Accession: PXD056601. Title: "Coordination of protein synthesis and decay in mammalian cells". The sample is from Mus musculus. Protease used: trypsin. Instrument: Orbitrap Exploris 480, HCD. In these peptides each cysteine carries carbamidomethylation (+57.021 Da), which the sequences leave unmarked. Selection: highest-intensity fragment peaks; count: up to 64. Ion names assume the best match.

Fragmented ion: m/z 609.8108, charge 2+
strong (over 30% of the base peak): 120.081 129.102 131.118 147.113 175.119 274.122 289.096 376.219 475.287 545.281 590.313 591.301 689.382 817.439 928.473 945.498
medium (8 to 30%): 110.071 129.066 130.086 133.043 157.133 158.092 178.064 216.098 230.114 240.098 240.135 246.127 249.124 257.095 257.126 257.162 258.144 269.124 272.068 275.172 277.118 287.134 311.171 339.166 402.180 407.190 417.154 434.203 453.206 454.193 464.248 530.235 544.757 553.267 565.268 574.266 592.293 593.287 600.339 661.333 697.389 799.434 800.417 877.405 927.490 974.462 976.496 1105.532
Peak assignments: 147.113 (y1), 275.172 (y2), 376.219 (y3), 475.287 (y4), 590.313 (y5), 689.382 (y6), 817.439 (y7), 945.498 (y8), 1105.532 (y9), 553.267 (y9^2), 274.122 (b2), 402.180 (b3), 530.235 (b4), 129.102 (y1-18), 130.086 (y1-17), 257.162 (y2-18), 258.144 (y2-17), 799.434 (y7-18), 800.417 (y7-17), 927.490 (y8-18), 928.473 (y8-17), 464.248 (y8-18^2), 544.757 (y9-17^2), 246.127 (a2), 230.114 (int TQ), 257.126 (int QQ), 289.096 (int CQ), 417.154 (int CQQ), 133.043 (imm. C(cam))
Candidates, best first:
1) LCQQVDVTQK | confident, 99%
Chemical formula: C50H87N15O18S; Theoretical neutral mass: 1217.6074 Da; Matched intensity: 55%; Bonds covered: 9 of 9; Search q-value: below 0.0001; From protein: Mitofusin-1 (Mfn1, Q811U4); Position in protein: 680-689; Taxon: Mus musculus